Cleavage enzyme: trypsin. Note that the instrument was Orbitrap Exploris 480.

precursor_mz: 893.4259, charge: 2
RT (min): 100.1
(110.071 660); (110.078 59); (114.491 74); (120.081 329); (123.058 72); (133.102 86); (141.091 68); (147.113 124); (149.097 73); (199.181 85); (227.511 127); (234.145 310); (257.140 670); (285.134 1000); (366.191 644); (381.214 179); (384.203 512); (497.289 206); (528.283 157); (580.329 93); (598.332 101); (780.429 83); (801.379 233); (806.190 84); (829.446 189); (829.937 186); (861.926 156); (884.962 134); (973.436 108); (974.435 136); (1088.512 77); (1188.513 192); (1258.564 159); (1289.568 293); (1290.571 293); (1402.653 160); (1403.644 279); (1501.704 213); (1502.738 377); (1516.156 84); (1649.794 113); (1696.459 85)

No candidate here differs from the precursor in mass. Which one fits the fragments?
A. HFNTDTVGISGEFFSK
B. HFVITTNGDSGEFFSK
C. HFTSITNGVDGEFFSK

B

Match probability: 99%
Fragment assignments: 110.071: imm(H), 120.081: imm(F), 147.113: y(1), 234.145: y(2), 257.140: a(2), 285.134: b(2), 366.191: b(3)-H2O, 381.214: y(3), 384.203: b(3), 497.289: b(4), 528.283: y(4), 580.329: b(5)-H2O, 598.332: b(5), 801.379: y(7), 973.436: y(9), 1188.513: y(11), 1258.564: b(12), 1289.568: y(12), 1290.571: y(12) isotope, 1402.653: y(13), 1501.704: y(14)